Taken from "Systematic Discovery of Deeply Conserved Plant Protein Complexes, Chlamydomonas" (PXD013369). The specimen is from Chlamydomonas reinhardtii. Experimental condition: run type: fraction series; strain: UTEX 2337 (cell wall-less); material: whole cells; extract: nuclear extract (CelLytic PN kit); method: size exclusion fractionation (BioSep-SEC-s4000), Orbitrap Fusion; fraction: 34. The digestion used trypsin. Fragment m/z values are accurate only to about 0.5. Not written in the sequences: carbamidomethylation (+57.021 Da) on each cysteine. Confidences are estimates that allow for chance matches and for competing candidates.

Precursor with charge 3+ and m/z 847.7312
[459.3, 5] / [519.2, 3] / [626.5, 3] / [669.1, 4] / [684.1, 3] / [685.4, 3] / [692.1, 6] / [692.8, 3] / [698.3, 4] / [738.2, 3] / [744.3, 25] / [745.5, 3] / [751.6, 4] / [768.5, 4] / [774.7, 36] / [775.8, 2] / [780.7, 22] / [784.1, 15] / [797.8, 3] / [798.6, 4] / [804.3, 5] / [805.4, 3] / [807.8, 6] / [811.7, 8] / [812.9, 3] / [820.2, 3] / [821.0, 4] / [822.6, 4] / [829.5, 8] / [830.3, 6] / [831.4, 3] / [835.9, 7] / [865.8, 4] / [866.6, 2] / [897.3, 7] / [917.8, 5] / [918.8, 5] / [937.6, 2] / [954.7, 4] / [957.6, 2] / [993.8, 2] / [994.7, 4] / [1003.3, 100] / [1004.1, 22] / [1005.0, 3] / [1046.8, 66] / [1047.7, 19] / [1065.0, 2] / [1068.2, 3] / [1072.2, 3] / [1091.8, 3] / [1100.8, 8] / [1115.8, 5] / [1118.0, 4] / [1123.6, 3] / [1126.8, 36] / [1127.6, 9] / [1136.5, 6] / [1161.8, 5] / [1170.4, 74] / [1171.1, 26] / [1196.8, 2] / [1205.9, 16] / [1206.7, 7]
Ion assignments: y4 = 459.3; y8 = 937.6; y10 +SV = 1123.6; y11 2+ +Q = 626.5; y14 2+ +SLD = 784.1; y17 2+ +DII = 954.7; y18 2+ +P = 1003.3; y19 2+ +S = 1046.8; y20 2+ +C = 1126.8; y21 2+ +S = 1170.4; y21 3+ = 780.7; y22 2+ +A = 1205.9; b14-H2O 2+ = 744.3
Interpretation: MASCSPDIISLDQSVDFTDGVKR
Probability correct: 99%
Intensity explained: 55%; Bonds covered: 11 of 22; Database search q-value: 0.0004; Protein's organism: Chlamydomonas reinhardtii; Residues whose order the peaks leave open: D7-I9, S10-D12, S14-V15, D16-D19, G20-R23